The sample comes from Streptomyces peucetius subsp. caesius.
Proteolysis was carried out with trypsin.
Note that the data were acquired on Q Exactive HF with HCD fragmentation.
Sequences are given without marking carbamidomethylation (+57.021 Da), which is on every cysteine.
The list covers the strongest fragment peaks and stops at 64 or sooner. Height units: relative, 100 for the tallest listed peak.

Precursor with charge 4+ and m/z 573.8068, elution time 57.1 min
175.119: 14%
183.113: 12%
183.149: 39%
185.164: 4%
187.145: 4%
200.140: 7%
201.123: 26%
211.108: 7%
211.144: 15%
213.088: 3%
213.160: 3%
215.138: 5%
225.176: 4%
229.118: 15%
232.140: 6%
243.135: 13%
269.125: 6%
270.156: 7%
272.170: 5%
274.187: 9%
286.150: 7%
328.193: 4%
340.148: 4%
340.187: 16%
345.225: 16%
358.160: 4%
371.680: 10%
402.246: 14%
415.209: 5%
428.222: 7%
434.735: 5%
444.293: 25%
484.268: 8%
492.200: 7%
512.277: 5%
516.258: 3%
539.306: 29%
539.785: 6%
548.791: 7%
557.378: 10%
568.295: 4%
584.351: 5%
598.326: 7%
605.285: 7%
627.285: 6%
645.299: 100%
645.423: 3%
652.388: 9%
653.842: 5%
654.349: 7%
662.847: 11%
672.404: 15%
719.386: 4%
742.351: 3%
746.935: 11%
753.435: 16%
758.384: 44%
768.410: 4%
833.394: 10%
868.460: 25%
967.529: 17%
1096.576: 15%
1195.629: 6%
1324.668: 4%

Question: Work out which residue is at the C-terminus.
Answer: Arginine (R)

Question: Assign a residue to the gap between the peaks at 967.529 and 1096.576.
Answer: The peaks are 129.047 apart, matching glutamate (E) with residue mass 129.043.

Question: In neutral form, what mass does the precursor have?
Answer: 2291.198 Da, i.e. (m/z − 1.00728) × 4.

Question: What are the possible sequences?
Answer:
#1 ERFPDIPIEVEVDTLHQVR 99%

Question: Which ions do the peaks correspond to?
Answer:
y1 175.12
y2 274.19
y3 402.25
y4 539.31
y4(2+) 270.16
y5 652.39
y6 753.44
y7 868.46
y7(2+) 434.74
y8 967.53
y8(2+) 484.27
y9 1096.58
y9(2+) 548.79
y10 1195.63
y10(2+) 598.33
y11(2+) 662.85
y12(2+) 719.39
y13(3+) 512.28
b2 286.15
b5 645.30
b6 758.38
b7(2+) 428.22
y9-H2O(2+) 539.79
y11-H2O(2+) 653.84
b2-NH3 269.13
b3-H2O 415.21
b5-H2O 627.29
int(IP-CO) 183.15
int(TL-CO) 187.15
int(DI-CO) 201.12
int(IP) 211.14
int(PD) 213.09
int(TL) 215.14
int(DI) 229.12
int(IE) 243.14
int(EVE-H2O) 340.15
int(PIE) 340.19
int(EVE) 358.16
int(RFPD) 516.26
int(PIEVE) 568.30
y11-H2O(2+) isotope 654.35

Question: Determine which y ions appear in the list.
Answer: y1, y2, y3, y4, y5, y6, y7, y8, y9, y10, y11, y12 and y13.

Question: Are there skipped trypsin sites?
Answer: After R2; 1 in total.

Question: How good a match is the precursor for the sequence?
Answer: m/z calculated: 573.8050. Resulting error: +3.1 ppm.